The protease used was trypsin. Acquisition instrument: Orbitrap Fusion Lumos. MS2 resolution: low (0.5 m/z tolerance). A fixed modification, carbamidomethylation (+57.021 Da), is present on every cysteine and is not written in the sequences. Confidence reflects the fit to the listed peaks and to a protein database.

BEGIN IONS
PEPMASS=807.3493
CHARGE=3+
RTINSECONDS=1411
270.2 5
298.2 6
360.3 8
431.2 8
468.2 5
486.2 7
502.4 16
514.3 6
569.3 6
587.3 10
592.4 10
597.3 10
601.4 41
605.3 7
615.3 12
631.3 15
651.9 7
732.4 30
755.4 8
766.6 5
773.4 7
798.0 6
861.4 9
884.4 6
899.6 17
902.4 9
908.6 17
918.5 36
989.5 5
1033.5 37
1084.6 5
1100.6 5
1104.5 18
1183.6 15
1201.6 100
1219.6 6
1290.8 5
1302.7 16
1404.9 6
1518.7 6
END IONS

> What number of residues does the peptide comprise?
Residue count: 24.

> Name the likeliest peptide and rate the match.
ASESETPAESETPADGETEAAGQR
P(correct): 0.99

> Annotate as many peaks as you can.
[(270.2, "b3-H2O+"), (360.3, "y3+"), (431.2, "y4+"), (486.2, "b5-H2O+"), (502.4, "y5+"), (587.3, "b6-H2O+"), (592.4, "y12-H2O++"), (601.4, "y12++"), (605.3, "b6+"), (631.3, "y6+"), (651.9, "y13++"), (732.4, "y7+"), (755.4, "b8-H2O+"), (773.4, "b8+"), (861.4, "y8+"), (884.4, "b9-H2O+"), (899.6, "y18-H2O++"), (902.4, "b9+"), (908.6, "y18++"), (918.5, "y9+"), (989.5, "b10+"), (1033.5, "y10+"), (1100.6, "b11-H2O+"), (1104.5, "y11+"), (1183.6, "y12-H2O+"), (1201.6, "y12+"), (1219.6, "b12+"), (1302.7, "y13+"), (1518.7, "y15+")]

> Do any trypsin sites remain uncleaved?
None present.

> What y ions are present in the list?
y3, y4, y5, y6, y7, y8, y9, y10, y11, y12, y13, y15 and y18.